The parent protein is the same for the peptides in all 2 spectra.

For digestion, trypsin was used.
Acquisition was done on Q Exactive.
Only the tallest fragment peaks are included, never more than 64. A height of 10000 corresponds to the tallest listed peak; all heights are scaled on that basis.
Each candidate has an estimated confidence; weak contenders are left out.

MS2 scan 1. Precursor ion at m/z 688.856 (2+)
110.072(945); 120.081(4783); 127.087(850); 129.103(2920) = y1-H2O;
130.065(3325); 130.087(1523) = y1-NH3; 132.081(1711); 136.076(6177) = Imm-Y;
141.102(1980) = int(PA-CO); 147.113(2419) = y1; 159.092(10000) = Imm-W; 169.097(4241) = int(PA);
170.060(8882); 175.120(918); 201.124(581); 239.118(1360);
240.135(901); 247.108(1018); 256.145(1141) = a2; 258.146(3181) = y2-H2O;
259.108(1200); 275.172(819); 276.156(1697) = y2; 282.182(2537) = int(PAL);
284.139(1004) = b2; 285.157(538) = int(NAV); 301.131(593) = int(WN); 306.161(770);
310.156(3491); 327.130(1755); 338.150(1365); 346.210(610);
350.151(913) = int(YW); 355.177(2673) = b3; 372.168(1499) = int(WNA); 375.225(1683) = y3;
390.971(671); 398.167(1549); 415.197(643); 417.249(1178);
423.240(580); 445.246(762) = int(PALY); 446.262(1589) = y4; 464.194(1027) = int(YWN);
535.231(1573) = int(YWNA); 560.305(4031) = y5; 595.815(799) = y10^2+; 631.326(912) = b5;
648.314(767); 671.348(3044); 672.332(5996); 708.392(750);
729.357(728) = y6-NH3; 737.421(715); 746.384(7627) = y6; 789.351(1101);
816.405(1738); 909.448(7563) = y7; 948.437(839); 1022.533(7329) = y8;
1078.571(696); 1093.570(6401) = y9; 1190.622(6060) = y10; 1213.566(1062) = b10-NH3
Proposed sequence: WPALYWNAVEK
Assignment confidence: very strong, 99%
Other candidates: n/a

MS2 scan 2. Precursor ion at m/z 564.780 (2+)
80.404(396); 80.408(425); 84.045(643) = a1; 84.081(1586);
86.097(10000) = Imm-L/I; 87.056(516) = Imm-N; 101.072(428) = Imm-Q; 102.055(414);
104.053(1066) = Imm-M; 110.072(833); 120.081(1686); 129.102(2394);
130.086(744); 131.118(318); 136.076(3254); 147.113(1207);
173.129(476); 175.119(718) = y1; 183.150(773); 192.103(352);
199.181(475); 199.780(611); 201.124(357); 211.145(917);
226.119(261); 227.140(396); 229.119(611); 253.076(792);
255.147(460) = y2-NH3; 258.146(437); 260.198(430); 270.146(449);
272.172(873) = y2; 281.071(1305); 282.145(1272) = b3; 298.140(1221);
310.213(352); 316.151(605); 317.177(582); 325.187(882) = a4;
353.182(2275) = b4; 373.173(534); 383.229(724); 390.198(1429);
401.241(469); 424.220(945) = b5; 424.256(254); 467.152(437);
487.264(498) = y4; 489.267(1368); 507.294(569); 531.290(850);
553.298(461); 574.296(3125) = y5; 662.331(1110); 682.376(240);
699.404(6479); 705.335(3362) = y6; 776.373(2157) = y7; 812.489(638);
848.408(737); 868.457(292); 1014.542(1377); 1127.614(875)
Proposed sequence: [Gln->pyro-Glu]-QGLAAMSTNPR
Assignment confidence: very strong, 99%
Other candidates: n/a

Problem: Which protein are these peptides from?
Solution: Single-stranded-DNA-specific exonuclease RecJ (recJ, A0A0B7GSF0, Treponema phagedenis).

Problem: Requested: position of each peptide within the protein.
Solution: QGLAAMSTNPR (382-392), WPALYWNAVEK (658-668).

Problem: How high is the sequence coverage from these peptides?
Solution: They account for 22 of the protein's 709 residues (3%).